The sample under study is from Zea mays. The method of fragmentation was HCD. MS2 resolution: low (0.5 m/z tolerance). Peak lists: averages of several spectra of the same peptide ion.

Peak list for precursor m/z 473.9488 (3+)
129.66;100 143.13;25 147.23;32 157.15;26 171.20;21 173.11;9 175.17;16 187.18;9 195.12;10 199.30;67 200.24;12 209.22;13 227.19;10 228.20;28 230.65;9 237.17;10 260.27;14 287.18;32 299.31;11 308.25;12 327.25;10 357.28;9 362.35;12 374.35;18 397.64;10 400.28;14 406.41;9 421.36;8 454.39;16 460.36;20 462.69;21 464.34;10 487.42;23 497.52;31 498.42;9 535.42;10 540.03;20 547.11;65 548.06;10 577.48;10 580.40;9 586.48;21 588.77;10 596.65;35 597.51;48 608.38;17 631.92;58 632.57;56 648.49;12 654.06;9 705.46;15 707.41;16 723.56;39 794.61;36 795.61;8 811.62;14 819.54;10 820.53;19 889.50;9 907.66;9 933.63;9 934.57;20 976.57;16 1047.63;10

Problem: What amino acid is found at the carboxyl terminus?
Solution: K (lysine).

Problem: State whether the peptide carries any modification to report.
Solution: No, there is none to report.

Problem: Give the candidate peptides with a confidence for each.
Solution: IIDGNLAHVINIK (prob. 99%)

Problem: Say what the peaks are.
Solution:
m/z 147.23: y1
m/z 199.30: a2
m/z 209.22: b2-18
m/z 227.19: b2
m/z 260.27: y2
m/z 357.28: y3-17
m/z 362.35: y6^2+
m/z 374.35: y3
m/z 454.39: y8^2+
m/z 487.42: y4
m/z 540.03: y10^2+
m/z 586.48: y5
m/z 597.51: y11^2+
m/z 654.06: y12^2+
m/z 723.56: y6
m/z 794.61: y7
m/z 795.61: y7 isotope
m/z 907.66: y8
m/z 933.63: b9

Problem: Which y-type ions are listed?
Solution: y1, y2, y3, y4, y5, y6, y7, y8, y10, y11 and y12.

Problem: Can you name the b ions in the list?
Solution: b2 and b9.